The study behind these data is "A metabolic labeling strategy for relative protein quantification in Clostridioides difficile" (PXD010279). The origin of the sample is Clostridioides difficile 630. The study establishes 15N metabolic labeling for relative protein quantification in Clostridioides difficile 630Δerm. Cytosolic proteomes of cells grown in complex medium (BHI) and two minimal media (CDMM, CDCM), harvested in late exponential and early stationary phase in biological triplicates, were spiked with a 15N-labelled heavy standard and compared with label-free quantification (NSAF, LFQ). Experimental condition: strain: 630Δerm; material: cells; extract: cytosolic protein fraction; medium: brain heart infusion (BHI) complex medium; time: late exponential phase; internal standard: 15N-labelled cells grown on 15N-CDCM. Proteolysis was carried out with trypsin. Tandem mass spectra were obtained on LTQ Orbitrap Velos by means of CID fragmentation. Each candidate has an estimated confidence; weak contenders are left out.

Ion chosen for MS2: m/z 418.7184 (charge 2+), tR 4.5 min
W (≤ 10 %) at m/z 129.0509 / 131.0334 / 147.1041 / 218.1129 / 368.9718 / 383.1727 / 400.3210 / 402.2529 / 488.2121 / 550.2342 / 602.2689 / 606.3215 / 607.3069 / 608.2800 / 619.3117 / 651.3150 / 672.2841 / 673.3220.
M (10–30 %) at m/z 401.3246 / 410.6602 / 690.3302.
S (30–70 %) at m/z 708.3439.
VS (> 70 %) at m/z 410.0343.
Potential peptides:
* KGTSNMAK | 90%
Share of listed intensity explained: 27%; Cleavages seen: 3 of 7; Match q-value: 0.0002; Species: Clostridioides difficile; Order taken from the database: T3-A7
Interpreted peaks:
- 602.2689: b(6)-NH3
- 651.3150: y(6)
- 673.3220: b(7)-NH3
- 690.3302: b(7)
- 708.3439: y(7)